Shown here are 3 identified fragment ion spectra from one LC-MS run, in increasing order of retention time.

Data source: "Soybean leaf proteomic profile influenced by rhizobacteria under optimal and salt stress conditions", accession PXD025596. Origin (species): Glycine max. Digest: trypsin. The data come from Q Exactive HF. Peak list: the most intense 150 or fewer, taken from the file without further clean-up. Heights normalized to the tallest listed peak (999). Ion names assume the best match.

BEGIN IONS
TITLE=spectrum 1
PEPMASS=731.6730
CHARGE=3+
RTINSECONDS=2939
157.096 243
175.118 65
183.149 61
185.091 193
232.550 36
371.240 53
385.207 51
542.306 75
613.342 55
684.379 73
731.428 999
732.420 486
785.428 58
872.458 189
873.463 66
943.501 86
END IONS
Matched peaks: 175.12 = y1 +R | 371.24 = y3 +PV | 542.31 = y5 +GN | 613.34 = y6 +A | 684.38 = y7 +A | 785.43 = y8 +T | 872.46 = y9 +S | 943.50 = y10 +A | 185.09 = b2 +SP | 157.10 = a2 | 873.46 = y9 M+1
Call: SPIDTTGHGSHC(+57.02)ASTAAGNPVR [90%]
Calculated monoisotopic mass: 2192.0029 Da
Intensity explained: 41%
Species: Glycine max

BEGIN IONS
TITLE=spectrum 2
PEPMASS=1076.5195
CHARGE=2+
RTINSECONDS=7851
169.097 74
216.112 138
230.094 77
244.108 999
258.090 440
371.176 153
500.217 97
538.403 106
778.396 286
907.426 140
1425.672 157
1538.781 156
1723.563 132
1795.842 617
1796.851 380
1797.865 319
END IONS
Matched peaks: 778.40 = y6 | 1425.67 = y11 | 1795.84 = y14 +PC(+57.02)L | 244.11 = b2 +GW | 216.11 = a2 | 230.09 = PC(+57.02)-CO internal | 258.09 = PC(+57.02) internal | 371.18 = IPC(+57.02) internal | 500.22 = PC(+57.02)LE internal | 1796.85 = y14 M+1 | 1797.87 = y14 M+2
Call: GWIPC(+57.02)LEFELEHGFVYR [90%]
Calculated monoisotopic mass: 2151.0248 Da
Intensity explained: 86%

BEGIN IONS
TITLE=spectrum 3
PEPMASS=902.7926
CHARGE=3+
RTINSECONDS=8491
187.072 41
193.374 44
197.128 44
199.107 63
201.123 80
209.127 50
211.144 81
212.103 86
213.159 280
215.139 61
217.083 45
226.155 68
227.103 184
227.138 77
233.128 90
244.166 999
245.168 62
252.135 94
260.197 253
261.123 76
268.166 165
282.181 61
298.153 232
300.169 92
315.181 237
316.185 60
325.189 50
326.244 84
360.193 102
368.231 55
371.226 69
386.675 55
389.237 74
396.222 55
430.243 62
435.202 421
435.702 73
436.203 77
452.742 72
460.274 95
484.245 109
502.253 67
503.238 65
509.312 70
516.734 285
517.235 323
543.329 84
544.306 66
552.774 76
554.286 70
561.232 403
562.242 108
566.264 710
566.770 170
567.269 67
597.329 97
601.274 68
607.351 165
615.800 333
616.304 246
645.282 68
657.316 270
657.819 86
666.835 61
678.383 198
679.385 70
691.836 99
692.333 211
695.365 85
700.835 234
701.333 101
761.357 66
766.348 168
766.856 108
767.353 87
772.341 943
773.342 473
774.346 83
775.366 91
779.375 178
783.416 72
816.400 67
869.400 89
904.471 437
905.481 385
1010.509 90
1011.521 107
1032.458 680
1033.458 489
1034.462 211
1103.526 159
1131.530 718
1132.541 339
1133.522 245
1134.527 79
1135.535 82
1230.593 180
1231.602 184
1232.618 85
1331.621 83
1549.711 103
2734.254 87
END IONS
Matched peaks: 244.17 = y2 +KP | 430.24 = y3 +W | 543.33 = y4 +L | 657.32 = b6 | 772.34 = b7 +D | 386.68 = b7++ | 869.40 = b8 +P | 435.20 = b8++ | 1032.46 = b9 +Y | 516.73 = b9++ | 1131.53 = b10 +V | 566.26 = b10++ | 1230.59 = b11 +V | 615.80 = b11++ | 1331.62 = b12 +T | 1549.71 = b14 +SM | 775.37 = b14++ | 226.16 = y2-H2O | 227.14 = y2-NH3 | 700.84 = b13-H2O++ | 766.35 = b14-H2O++ | 1103.53 = a10 | 187.07 = AD internal | 197.13 = TI-H2O internal | 201.12 = VT internal | 215.14 = TI internal | 217.08 = DT internal | 233.13 = PY-CO internal | 261.12 = PY internal | 300.17 = LW internal | 315.18 = WK internal | 316.19 = TTI internal | 360.19 = PYV internal | 245.17 = y2 M+1 | 435.70 = b8++ M+1 | 436.20 = b8++ M+2 | 517.24 = b9++ M+1 | 566.77 = b10++ M+1 | 567.27 = b10++ M+2 | 616.30 = b11++ M+1 | 701.33 = b13-H2O++ M+1 | 766.86 = b14-H2O++ M+1 | 767.35 = b14-H2O++ M+2 | 773.34 = b7 M+1 | 774.35 = b7 M+2 | 1033.46 = b9 M+1 | 1034.46 = b9 M+2 | 1132.54 = b10 M+1 | 1231.60 = b11 M+1
Call: RPASNMDPYVVTSMIADTTILWKP [90%]
Calculated monoisotopic mass: 2705.3557 Da
Intensity explained: 63%